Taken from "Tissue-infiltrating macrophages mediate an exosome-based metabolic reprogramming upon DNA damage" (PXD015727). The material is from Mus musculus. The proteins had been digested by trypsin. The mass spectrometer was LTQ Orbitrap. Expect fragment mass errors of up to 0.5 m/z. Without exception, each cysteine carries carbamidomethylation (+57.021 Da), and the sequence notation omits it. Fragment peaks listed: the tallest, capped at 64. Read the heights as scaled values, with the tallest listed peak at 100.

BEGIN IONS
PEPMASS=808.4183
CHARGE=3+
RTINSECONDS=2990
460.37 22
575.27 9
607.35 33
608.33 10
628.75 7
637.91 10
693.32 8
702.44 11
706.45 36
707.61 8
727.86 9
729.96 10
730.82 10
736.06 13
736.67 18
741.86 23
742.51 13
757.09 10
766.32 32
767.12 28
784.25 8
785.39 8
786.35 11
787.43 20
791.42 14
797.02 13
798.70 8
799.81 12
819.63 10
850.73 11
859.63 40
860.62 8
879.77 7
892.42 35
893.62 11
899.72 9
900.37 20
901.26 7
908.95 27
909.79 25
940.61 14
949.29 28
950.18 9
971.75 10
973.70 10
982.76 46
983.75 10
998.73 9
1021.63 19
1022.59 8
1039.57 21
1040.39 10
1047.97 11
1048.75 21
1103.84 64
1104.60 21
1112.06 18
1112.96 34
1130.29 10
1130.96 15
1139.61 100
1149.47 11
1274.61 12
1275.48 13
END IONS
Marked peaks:
1103.84	b(19)++
982.76	b(17)++
859.63	b(15)++
706.45	y(6)
892.42	y(7)
607.35	y(5)
766.32	b(14)++
949.29	y(16)++
460.37	y(4)
1021.63	y(8)
1112.06	y(19)++
1149.47	y(9)
893.62	y(7) 13C
973.70	b(17)-H2O++
608.33	y(5) 13C
1130.29	b(20)-H2O++
637.91	b(12)++
998.73	y(17)++
1022.59	y(8) 13C
707.61	y(6) 13C
628.75	b(12)-H2O++
Shortlist:
1. TVQVVPHITDAIQEWVM(ox)NQAK - 99%
Error: +0.7 ppm
Bond coverage: 10 of 20
Organism: Mus musculus
Observed mass: 2422.233 Da